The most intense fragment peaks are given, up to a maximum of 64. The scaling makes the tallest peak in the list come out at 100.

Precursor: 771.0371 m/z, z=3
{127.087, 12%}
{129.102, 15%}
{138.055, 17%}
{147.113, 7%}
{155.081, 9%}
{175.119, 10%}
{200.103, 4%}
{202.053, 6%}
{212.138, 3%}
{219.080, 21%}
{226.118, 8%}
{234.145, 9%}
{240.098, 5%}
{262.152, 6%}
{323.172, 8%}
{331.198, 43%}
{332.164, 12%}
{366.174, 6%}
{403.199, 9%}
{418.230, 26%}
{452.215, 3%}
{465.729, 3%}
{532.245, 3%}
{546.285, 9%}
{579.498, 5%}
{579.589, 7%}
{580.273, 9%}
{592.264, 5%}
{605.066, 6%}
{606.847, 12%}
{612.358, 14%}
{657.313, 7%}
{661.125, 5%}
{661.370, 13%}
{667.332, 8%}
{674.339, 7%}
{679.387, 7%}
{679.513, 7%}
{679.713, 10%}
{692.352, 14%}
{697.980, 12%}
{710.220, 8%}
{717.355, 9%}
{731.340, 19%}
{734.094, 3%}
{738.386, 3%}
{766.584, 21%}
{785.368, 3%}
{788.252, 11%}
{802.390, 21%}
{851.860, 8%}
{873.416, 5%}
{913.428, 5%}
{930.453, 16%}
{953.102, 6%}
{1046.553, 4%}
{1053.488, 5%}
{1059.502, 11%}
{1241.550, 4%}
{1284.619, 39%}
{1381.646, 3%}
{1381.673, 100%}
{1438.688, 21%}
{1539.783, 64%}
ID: AM(+15.99)LAEQAAAGPPQEQQQQSPSK
Reliability: 99%
Runners-up: nothing close
Modifications: oxidation on M2; Elemental formula: C95H155N29O36S; Calculated mass: 2310.0910 Da; Cleavages seen: 17 of 21; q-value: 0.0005; Source protein: non-specific serine/threonine protein kinase (Tb03.3K10.210, Q57V67); Species: Trypanosoma brucei; Observed mass: 2310.089 Da
Peak assignments:
{127.087, 12%} "n/a"
{129.102, 15%} "y1-18"
{138.055, 17%} "n/a"
{147.113, 7%} "y1"
{155.081, 9%} "b2-64"
{175.119, 10%} "n/a"
{200.103, 4%} "internal QA"
{202.053, 6%} "n/a"
{212.138, 3%} "n/a"
{219.080, 21%} "b2"
{226.118, 8%} "internal PQ"
{234.145, 9%} "y2"
{240.098, 5%} "n/a"
{262.152, 6%} "n/a"
{323.172, 8%} "internal PPQ"
{331.198, 43%} "y3"
{332.164, 12%} "b3"
{366.174, 6%} "n/a"
{403.199, 9%} "b4"
{418.230, 26%} "y4"
{452.215, 3%} "internal PPQE"
{465.729, 3%} "y8(2+)"
{532.245, 3%} "b5"
{546.285, 9%} "y5"
{579.498, 5%} "n/a"
{579.589, 7%} "n/a"
{580.273, 9%} "internal PPQEQ"
{592.264, 5%} "n/a"
{605.066, 6%} "n/a"
{606.847, 12%} "n/a"
{612.358, 14%} "n/a"
{657.313, 7%} "y6-17"
{661.125, 5%} "n/a"
{661.370, 13%} "n/a"
{667.332, 8%} "n/a"
{674.339, 7%} "y6"
{679.387, 7%} "n/a"
{679.513, 7%} "n/a"
{679.713, 10%} "n/a"
{692.352, 14%} "n/a"
{697.980, 12%} "n/a"
{710.220, 8%} "n/a"
{717.355, 9%} "n/a"
{731.340, 19%} "b7"
{734.094, 3%} "n/a"
{738.386, 3%} "n/a"
{766.584, 21%} "n/a"
{785.368, 3%} "y7-17"
{788.252, 11%} "n/a"
{802.390, 21%} "b8"
{851.860, 8%} "n/a"
{873.416, 5%} "b9"
{913.428, 5%} "y8-17"
{930.453, 16%} "n/a"
{953.102, 6%} "n/a"
{1046.553, 4%} "n/a"
{1053.488, 5%} "n/a"
{1059.502, 11%} "y9"
{1241.550, 4%} "n/a"
{1284.619, 39%} "y11"
{1381.646, 3%} "b14"
{1381.673, 100%} "y12"
{1438.688, 21%} "y13"
{1539.783, 64%} "n/a"

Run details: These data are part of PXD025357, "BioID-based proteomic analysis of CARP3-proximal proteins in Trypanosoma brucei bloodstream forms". Sample species: Trypanosoma brucei. The protease here was trypsin. Spectra from Q Exactive. These are deconvoluted peaks, so an ion of higher charge, the precursor included, can appear at its 1+ m/z.